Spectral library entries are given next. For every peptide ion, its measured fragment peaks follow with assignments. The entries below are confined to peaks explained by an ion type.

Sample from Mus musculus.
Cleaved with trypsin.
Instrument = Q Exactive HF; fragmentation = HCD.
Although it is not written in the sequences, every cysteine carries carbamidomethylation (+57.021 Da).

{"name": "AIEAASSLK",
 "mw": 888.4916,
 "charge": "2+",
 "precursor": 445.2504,
 "peakList": {"129.102": [0.494, "y1-18"],"130.086": [0.325, "y1-17"],"147.112": [0.535, "y1"],"157.133": [1.000, "a2"],"185.128": [0.261, "b2"],"260.196": [0.160, "y2"],"347.227": [0.112, "y3"],"434.259": [0.123, "y4"],"505.299": [0.115, "y5"],"576.332": [0.220, "y6"],"687.368": [0.104, "y7-18"],"705.373": [0.426, "y7"]}}
Reliability: 99%

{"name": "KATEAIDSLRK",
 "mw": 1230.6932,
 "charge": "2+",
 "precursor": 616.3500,
 "peakList": {"129.102": [1.000, "y1-18"],"130.086": [0.090, "y1-17"],"147.112": [0.265, "y1"],"200.138": [0.100, "b2"],"503.329": [0.125, "y4"],"802.477": [0.094, "y7"],"1032.565": [0.142, "y9"],"1103.604": [0.106, "y10"]}}
Reliability: 99%

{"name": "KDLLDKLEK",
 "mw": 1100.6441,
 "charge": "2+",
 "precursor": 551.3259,
 "peakList": {"129.102": [1.000, "y1-18"],"130.086": [0.271, "y1-17"],"147.112": [0.328, "y1"],"201.123": [0.101, "internal DL-28"],"226.117": [0.181, "b2-18"],"227.100": [0.162, "b2-17"],"229.117": [0.095, "internal DL"],"244.128": [0.285, "b2"],"258.143": [0.183, "y2-18"],"276.155": [0.125, "y2"],"339.201": [0.073, "b3-18"],"340.186": [0.059, "b3-17"],"357.212": [0.136, "b3"],"389.237": [0.094, "y3"],"470.299": [0.099, "b4"],"486.251": [0.052, "internal DKLE"],"517.331": [0.117, "y4"],"542.818": [0.111, "parent-17^2"],"585.322": [0.118, "b5"],"614.351": [0.086, "y5-18"],"632.354": [0.134, "y5"],"745.442": [0.164, "y6"],"858.525": [0.169, "y7"],"955.536": [0.075, "b8"],"973.550": [0.301, "y8"]}}
Reliability: 99%

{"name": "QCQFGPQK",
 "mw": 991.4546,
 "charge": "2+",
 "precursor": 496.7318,
 "peakList": {"120.080": [0.572, "immonium F"],"129.102": [1.000, "y1-18"],"130.086": [0.345, "y1-17"],"147.112": [0.438, "y1"],"258.143": [0.068, "y2-17"],"272.068": [0.090, "b2-17"],"372.222": [0.069, "y3"],"400.130": [0.029, "b3-17"],"429.245": [0.164, "y4"],"576.311": [0.066, "y5"],"603.231": [0.081, "b5-18"],"687.346": [0.079, "y6-17"]}}
Reliability: 99%

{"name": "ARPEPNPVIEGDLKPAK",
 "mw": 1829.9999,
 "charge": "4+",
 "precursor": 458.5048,
 "peakList": {"129.102": [0.878, "y1-18"],"130.086": [0.209, "y1-17"],"141.101": [0.085, "internal PA-28"],"147.112": [0.297, "y1"],"169.097": [0.137, "internal PA"],"169.133": [0.786, "internal PV-28"],"185.164": [0.232, "internal VI-28"],"197.128": [0.508, "internal PV"],"199.106": [0.077, "internal PE-28"],"201.123": [0.045, "y2-17"],"211.118": [0.614, "b2-17"],"212.102": [0.219, "internal PN"],"213.159": [0.108, "internal VI"],"215.138": [0.306, "internal IE-28"],"218.149": [0.137, "y2"],"225.122": [0.084, "internal IE-18"],"227.102": [0.129, "internal PE"],"228.145": [0.433, "b2"],"242.186": [0.076, "internal LK"],"243.133": [0.246, "internal IE"],"278.693": [0.085, "y5^2"],"284.087": [0.084, "internal EGD-18"],"302.097": [0.114, "internal EGD"],"310.211": [0.101, "internal PVI"],"315.201": [0.798, "y3"],"325.196": [0.123, "b3"],"415.180": [0.207, "internal IEGD"],"426.243": [0.205, "a4"],"443.295": [0.122, "y4"],"454.239": [1.000, "b4"],"485.779": [0.089, "y9^2"],"551.293": [0.180, "b5"],"556.382": [0.107, "y5"],"583.838": [0.044, "y11^2"],"611.304": [0.071, "internal PVIEGD"],"637.341": [0.122, "a6"],"648.304": [0.326, "b6-17"],"665.334": [0.775, "b6"],"728.427": [0.344, "y7"],"839.461": [0.075, "y8-18"],"857.466": [0.333, "y8"],"970.555": [0.224, "y9"]}}
Reliability: 99%